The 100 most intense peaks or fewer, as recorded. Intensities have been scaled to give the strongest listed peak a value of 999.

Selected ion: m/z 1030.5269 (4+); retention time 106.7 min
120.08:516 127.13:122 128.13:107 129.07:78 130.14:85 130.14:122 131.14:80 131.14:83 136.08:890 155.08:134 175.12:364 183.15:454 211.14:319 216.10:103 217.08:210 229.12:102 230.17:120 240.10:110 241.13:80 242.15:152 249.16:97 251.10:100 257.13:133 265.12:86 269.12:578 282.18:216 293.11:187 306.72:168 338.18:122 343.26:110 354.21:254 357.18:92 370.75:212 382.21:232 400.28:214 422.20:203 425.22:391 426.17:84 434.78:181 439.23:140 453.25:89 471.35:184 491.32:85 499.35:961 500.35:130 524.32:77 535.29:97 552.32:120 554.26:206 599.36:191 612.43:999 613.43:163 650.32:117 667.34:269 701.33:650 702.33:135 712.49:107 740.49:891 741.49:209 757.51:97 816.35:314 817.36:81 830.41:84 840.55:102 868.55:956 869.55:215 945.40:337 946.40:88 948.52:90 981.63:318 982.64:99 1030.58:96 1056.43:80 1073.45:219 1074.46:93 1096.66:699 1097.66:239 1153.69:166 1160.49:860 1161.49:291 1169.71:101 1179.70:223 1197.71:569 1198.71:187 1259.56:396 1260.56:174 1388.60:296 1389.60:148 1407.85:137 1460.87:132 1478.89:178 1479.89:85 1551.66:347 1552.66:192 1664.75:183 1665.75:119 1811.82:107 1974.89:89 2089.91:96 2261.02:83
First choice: [TMT6plex]-LGVLQQLDTPIAPGNIGIDYFLYEVSQEDFESYR
Chance of being right: 0.99
Matched intensity: 87% | Bonds covered: 27 of 33 | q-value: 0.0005
Peak assignments: 175.12 is y1, 338.18 is y2, 425.22 is y3, 554.26 is y4, 701.33 is y5, 816.35 is y6, 945.40 is y7, 1073.45 is y8, 1160.49 is y9, 1259.56 is y10, 1388.60 is y11, 1551.66 is y12, 1664.75 is y13, 1811.82 is y14, 1974.89 is y15, 2089.91 is y16, 343.26 is b1, 400.28 is b2, 499.35 is b3, 612.43 is b4, 740.49 is b5, 868.55 is b6, 981.63 is b7, 1096.66 is b8, 1197.71 is b9, 1407.85 is b11, 1478.89 is b12, 1056.43 is y8-NH3, 1179.70 is b9-H2O, 1460.87 is b12-H2O, 471.35 is a3, 712.49 is a5, 840.55 is a6, 1169.71 is a9, 155.08 is PG internal, 183.15 is PI-CO internal, 211.14 is PI internal, 216.10 is SQ internal, 217.08 is DT internal, 229.12 is LD internal, 242.15 is LQ internal, 251.10 is SY internal, 257.13 is QQ internal, 265.12 is YE-CO internal, 269.12 is PGN internal, 282.18 is PIA internal, 293.11 is YE internal, 357.18 is QLD internal, 382.21 is PGNI internal, 426.17 is DYF internal, 439.23 is PGNIG internal, 552.32 is PGNIGI internal, 120.08 is immonium F, 136.08 is immonium Y, 230.17 is whole tag, 127.13 is reporter ion, 128.13 is reporter ion, 130.14 is reporter ion, 130.14 is reporter ion, 131.14 is reporter ion, 131.14 is reporter ion, 500.35 is b3 M+1, 613.43 is b4 M+1, 702.33 is y5 M+1, 741.49 is b5 M+1, 817.36 is y6 M+1, 869.55 is b6 M+1, 946.40 is y7 M+1, 982.64 is b7 M+1, 1074.46 is y8 M+1, 1097.66 is b8 M+1, 1161.49 is y9 M+1, 1198.71 is b9 M+1, 1260.56 is y10 M+1, 1389.60 is y11 M+1, 1479.89 is b12 M+1, 1552.66 is y12 M+1, 1665.75 is y13 M+1

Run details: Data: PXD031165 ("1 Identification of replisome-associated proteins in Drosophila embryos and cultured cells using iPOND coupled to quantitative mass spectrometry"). The biological source of the sample is Drosophila melanogaster. Recorded for this sample: extract: iPOND streptavidin pull-down of EdU-labelled nascent chromatin; multiplexed conditions: EdU pulse and thymidine chase replicates. Protein cleavage by trypsin. Fragmentation: HCD.